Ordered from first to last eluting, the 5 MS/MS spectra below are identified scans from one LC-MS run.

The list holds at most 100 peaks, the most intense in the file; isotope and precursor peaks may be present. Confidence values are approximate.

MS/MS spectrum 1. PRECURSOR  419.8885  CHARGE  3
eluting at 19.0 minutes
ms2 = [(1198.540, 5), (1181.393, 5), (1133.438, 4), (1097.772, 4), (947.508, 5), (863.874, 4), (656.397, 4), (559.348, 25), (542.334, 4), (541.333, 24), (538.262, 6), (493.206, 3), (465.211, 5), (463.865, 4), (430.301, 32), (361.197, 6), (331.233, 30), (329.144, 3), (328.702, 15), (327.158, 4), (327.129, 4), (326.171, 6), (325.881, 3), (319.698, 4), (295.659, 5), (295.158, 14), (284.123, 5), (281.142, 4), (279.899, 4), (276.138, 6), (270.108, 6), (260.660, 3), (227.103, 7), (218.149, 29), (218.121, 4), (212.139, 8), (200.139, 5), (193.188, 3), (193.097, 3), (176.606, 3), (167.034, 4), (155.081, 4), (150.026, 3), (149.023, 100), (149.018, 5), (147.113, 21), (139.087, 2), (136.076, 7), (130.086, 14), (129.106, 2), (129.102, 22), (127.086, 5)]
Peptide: M[Oxidation]KPGDGPEVLAK
Probability correct: 99%
Modified residues: oxidation on M1 | Calculated monoisotopic mass: 1256.6435 Da | Error: +0.2 ppm | Matched intensity: 56% | From protein: Glycosyl hydrolase family 57 (THSYN_28260, A0A2K8UFX4)
Ions assigned:
- 127.086: int(PG-CO)
- 129.102: y1-H2O
- 130.086: y1-NH3
- 147.113: y1
- 155.081: int(PG)
- 200.139: y2-H2O
- 212.139: b2-CH4SO
- 218.149: y2
- 227.103: int(PE)
- 270.108: int(PGD)
- 276.138: b2
- 284.123: int(GPE)
- 319.698: y6-H2O++
- 326.171: int(PEV)
- 327.129: int(PGDG)
- 328.702: y6++
- 331.233: y3
- 430.301: y4
- 538.262: b6-CH4SO
- 541.333: y5-H2O
- 542.334: y5-H2O M+1
- 559.348: y5
- 656.397: y6

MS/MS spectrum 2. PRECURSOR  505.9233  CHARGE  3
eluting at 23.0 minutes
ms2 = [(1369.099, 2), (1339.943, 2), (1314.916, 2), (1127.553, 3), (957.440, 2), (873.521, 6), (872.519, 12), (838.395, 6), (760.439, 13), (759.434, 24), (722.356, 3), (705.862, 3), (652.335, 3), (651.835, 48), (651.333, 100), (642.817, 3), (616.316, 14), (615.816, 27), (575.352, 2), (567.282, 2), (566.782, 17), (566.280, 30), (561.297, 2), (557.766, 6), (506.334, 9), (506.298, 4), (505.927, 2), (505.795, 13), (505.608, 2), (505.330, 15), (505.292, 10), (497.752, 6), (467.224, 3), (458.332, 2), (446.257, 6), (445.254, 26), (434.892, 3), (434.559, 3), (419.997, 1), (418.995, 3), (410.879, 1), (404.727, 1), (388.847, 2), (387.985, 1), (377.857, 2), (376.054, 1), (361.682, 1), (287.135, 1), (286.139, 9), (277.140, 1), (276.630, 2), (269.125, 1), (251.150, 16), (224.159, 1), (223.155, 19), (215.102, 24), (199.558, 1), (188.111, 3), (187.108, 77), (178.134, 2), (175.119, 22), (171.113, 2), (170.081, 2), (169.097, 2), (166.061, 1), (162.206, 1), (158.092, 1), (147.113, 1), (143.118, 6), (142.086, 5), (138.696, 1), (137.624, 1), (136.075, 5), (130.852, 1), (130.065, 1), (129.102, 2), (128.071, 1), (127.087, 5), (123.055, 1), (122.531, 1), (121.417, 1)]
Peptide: DVAVHREEIYER
Probability correct: 99%
Modified residues: none | Calculated monoisotopic mass: 1514.7478 Da | Error: +0.2 ppm | Matched intensity: 63% | From protein: Translational regulator CsrA (csrA, A0A2K8UFJ8)
Ions assigned:
- 136.075: Y immonium
- 143.118: int(VA-CO)
- 158.092: y1-NH3
- 171.113: int(VA)
- 175.119: y1
- 187.108: a2
- 188.111: a2 M+1
- 215.102: b2
- 286.139: b3
- 287.135: y2-NH3
- 410.879: y9+++
- 434.559: y10+++
- 434.892: y10+++ M+1
- 467.224: y3
- 497.752: y7++
- 505.927: p+++
- 557.766: y8-NH3++
- 566.280: y8++
- 566.782: y8++ M+1
- 567.282: y8++ M+2
- 615.816: y9++
- 616.316: y9++ M+1
- 642.817: y10-NH3++
- 651.333: y10++
- 651.835: y10++ M+1
- 652.335: y10++ M+2
- 838.395: y6

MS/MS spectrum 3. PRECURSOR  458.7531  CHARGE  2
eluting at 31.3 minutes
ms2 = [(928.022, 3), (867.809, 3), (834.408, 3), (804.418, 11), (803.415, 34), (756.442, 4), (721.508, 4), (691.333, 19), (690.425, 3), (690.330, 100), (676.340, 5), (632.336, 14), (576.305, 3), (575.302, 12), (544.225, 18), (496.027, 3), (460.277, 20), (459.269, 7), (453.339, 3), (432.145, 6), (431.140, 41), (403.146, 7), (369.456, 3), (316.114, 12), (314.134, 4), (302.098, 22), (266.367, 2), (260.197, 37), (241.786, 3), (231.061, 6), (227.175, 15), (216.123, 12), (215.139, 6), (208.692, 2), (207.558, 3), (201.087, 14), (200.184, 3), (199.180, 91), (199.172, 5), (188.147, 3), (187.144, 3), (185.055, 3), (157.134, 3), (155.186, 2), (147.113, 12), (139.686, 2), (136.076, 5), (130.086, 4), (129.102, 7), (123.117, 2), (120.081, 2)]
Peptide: IIDDAEIK
Probability correct: 99%
Modified residues: none | Calculated monoisotopic mass: 915.4913 Da | Error: +0.4 ppm | Matched intensity: 74% | From protein: Glutamate synthase [NADPH] large chain (THSYN_03205, A0A2K8U3T4)
Ions assigned:
- 129.102: y1-H2O
- 130.086: y1-NH3
- 147.113: y1
- 199.180: a2
- 200.184: a2 M+1
- 201.087: int(AE)
- 227.175: b2
- 231.061: int(DD)
- 260.197: y2
- 302.098: int(DDA)
- 316.114: int(DAE)
- 431.140: int(DDAE)
- 432.145: int(DDAE) M+1
- 575.302: y5
- 576.305: y5 M+1
- 690.330: y6
- 691.333: y6 M+1
- 803.415: y7
- 804.418: y7 M+1

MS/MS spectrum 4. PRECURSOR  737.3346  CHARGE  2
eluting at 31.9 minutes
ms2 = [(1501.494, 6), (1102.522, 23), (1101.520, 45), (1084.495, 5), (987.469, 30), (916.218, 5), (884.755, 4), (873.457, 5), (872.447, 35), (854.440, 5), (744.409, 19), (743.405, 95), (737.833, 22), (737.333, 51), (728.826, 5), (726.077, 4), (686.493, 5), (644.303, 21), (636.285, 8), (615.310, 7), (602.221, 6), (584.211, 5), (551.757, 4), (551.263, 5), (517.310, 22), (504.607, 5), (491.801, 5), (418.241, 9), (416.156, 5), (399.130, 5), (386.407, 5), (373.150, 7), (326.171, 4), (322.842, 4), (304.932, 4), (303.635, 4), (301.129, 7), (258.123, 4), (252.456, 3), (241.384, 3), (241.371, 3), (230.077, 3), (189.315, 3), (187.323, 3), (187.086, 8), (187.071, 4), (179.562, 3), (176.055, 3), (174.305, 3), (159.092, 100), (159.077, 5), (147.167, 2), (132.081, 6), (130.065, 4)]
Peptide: DAWNDEPEVRDK
Probability correct: 99%
Modified residues: none | Calculated monoisotopic mass: 1472.6532 Da | Error: +1.0 ppm | Matched intensity: 82% | From protein: SCP-2 sterol transfer family protein (THSYN_06835, A0A2K8U521)
Ions assigned:
- 159.077: a2
- 159.092: W immonium
- 187.071: b2
- 230.077: int(ND)
- 258.123: int(AW)
- 301.129: int(WN)
- 326.171: int(PEV)
- 373.150: b3
- 416.156: int(WND)
- 418.241: y3
- 517.310: y4
- 551.263: y9++
- 584.211: b5-H2O
- 602.221: b5
- 644.303: y10++
- 728.826: p-NH3++
- 737.333: p++
- 737.833: p++ M+1
- 743.405: y6
- 744.409: y6 M+1
- 854.440: y7-H2O
- 872.447: y7
- 873.457: y7 M+1
- 987.469: y8
- 1084.495: y9-NH3
- 1101.520: y9
- 1102.522: y9 M+1

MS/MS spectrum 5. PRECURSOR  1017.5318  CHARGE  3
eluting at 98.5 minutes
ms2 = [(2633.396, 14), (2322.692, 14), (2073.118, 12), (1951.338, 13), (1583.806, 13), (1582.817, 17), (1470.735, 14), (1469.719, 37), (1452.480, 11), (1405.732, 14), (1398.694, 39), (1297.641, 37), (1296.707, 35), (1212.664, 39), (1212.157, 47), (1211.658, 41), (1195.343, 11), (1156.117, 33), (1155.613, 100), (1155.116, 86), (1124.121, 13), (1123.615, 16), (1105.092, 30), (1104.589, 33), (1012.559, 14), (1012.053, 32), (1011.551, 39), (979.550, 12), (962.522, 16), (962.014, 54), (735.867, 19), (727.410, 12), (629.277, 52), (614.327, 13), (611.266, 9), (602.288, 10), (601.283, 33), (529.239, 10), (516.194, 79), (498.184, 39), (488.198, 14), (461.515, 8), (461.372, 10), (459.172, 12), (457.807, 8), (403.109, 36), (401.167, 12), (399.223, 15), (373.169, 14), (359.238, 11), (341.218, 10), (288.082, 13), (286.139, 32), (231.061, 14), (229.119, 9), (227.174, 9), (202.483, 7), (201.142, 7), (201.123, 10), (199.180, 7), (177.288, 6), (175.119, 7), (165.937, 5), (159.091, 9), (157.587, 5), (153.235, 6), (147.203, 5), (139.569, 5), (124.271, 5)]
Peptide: IDDDGLITWVNLIIATGHNNLAM[Oxidation]NAAIR
Probability correct: 99%
Modified residues: oxidation on M23 | Calculated monoisotopic mass: 3049.5655 Da | Error: +2.6 ppm | Matched intensity: 81% | From protein: Ni/Fe hydrogenase subunit alpha (THSYN_09530, A0A2K8U6F4)
Ions assigned:
- 159.091: W immonium
- 175.119: y1
- 199.180: int(LI-CO)
- 201.123: a2
- 227.174: int(LI)
- 229.119: b2
- 231.061: int(DD)
- 286.139: int(DGL)
- 288.082: int(DDG)
- 341.218: int(NLI)
- 359.238: y3
- 399.223: int(DGLI)
- 401.167: int(DDGL)
- 403.109: int(DDDG)
- 459.172: b4
- 488.198: a5
- 498.184: b5-H2O
- 516.194: b5
- 601.283: a6
- 602.288: a6 M+1
- 611.266: b6-H2O
- 629.277: b6
- 962.014: y18++
- 962.522: y18++ M+1
- 979.550: y19-CH4SO++
- 1011.551: y19++
- 1012.053: y19++ M+1
- 1012.559: y19++ M+2
- 1104.589: y20++
- 1105.092: y20++ M+1
- 1155.116: y21++
- 1155.613: y21++ M+1
- 1156.117: y21++ M+2
- 1211.658: y22++
- 1212.157: y22++ M+1
- 1212.664: y22++ M+2
- 1296.707: y24++
- 1297.641: y12
- 1398.694: y13
- 1405.732: y14-CH4SO
- 1469.719: y14
- 1582.817: y15

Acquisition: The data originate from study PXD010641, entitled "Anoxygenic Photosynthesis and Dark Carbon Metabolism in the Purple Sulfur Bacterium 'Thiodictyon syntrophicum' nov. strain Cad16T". Sample origin: Candidatus Thiodictyon syntrophicum str. Cad16. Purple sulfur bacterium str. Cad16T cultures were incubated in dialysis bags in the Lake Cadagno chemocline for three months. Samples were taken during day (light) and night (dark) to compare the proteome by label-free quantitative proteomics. Sample details: strain: Cad16T; genome: GCA_002813775.1; material: cells from in situ dialysis bag culture; medium: autotrophic Pfennig's medium II; setting: Lake Cadagno chemocline, in situ. Digestion was done with trypsin. Spectra from Q Exactive, fragmentation method HCD.